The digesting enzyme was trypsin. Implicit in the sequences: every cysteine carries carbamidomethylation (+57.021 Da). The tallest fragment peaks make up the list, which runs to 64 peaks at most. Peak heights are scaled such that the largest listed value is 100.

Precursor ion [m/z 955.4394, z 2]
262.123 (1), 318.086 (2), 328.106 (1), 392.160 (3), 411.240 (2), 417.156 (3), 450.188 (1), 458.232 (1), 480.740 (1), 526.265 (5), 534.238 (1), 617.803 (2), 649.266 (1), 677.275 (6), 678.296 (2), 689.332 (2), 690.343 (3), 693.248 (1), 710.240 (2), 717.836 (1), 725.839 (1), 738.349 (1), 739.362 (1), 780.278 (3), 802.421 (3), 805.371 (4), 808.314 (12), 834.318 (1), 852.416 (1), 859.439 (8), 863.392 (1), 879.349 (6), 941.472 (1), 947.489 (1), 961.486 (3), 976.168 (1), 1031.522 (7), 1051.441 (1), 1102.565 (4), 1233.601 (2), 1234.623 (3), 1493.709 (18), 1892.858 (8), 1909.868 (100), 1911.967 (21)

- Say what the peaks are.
  1909.868 → p
1493.709 → y13
808.314 → b7
859.439 → y7
1031.522 → y9
677.275 → b6
879.349 → b8
526.265 → y4
1102.565 → y10
417.156 → b4
392.160 → int(PYM)
802.421 → y6
689.332 → y5
411.240 → y3
1233.601 → y11
534.238 → int(PYMAA)
480.740 → y8^2
1051.441 → b10
738.349 → y13-H2O^2

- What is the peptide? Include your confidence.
  * VSDDPYMAATGIYDVHR (prob. 99%)